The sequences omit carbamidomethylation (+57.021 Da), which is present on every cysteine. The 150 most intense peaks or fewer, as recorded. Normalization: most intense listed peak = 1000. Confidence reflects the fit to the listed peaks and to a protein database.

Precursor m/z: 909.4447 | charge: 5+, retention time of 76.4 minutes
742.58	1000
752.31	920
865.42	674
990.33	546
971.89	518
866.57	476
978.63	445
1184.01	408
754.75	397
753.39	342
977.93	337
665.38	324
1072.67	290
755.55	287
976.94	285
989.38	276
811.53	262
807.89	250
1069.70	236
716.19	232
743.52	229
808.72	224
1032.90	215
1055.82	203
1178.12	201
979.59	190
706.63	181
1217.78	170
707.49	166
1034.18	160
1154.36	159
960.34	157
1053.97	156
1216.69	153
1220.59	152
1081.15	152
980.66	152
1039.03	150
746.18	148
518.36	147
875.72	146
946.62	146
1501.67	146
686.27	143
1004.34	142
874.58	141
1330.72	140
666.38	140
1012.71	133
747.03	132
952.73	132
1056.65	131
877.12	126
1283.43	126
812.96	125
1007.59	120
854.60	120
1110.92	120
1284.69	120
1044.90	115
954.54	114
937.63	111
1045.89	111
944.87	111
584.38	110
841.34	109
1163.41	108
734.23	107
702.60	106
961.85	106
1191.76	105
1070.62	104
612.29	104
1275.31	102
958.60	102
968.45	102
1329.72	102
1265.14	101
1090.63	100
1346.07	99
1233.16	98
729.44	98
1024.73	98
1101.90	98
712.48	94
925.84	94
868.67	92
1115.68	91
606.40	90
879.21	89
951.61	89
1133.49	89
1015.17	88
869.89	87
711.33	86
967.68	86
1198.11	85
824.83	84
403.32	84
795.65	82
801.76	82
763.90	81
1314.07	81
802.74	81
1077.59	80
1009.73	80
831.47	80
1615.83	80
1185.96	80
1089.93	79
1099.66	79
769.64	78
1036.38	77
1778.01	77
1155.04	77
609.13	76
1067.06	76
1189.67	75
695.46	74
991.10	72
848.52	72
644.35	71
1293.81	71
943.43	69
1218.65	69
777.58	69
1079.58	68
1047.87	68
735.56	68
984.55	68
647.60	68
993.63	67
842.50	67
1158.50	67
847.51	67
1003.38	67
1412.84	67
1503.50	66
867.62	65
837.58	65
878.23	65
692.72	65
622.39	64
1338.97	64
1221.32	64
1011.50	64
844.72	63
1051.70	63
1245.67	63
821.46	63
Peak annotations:
* 403.32 = y3
* 518.36 = y4
* 665.38 = y5
* 752.31 = y6
* 865.42 = y7
* 978.63 = y8
* 1077.59 = y9
* 1191.76 = y10
* 875.72 = y15^2
* 990.33 = y17^2
* 1055.82 = y18^2
* 1163.41 = y20^2
* 584.38 = b5
* 712.48 = b6
* 954.54 = b8
* 1069.70 = b9
* 1216.69 = b10
* 1329.72 = b11
* 1778.01 = b15
* 1217.78 = b21^2
* 1283.43 = b22^2
* 847.51 = y7-18
* 848.52 = y7-17
* 695.46 = b6-17
* 1051.70 = b9-18
* 1412.84 = b12-18
* 666.38 = y5 isotope
* 753.39 = y6 isotope
* 866.57 = y7 isotope
* 979.59 = y8 isotope
* 1070.62 = b9 isotope
ID: LDNLQQEIDFLTALYQAELSQMQTQISETNVILSM[+15.9949]DNNR
Assignment confidence: almost certain
PTMs: oxidation on M35; Precursor mass error: -0.5 ppm; Bonds covered: 19 of 38; Organism: Homo sapiens; Observed mass: 4542.187 Da; Order not fixed by the main ion series: L1-Q5, E7-I8, T12-Y15, Q16-L19, S20-Q21, Q23-T24, Q25-T29, N37-R39

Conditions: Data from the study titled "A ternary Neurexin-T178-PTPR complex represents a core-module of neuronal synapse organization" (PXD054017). Organisms in this study: Mus musculus and Rattus norvegicus. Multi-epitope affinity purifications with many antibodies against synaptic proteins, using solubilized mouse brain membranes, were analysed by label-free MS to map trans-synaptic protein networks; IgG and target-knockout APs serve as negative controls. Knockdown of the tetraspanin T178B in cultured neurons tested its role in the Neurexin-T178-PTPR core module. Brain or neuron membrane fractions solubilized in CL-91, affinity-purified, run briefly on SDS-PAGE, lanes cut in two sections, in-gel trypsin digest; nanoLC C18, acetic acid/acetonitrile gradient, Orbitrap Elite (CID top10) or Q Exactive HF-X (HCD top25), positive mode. Sample details: material: brain membrane fraction; genotype: HA-CBLN1 knock-in; treatment: affinity purification with anti-HA-CBLN1; method: Orbitrap Elite, CID top10. Protease: trypsin. MS2 resolution: low (0.5 m/z tolerance).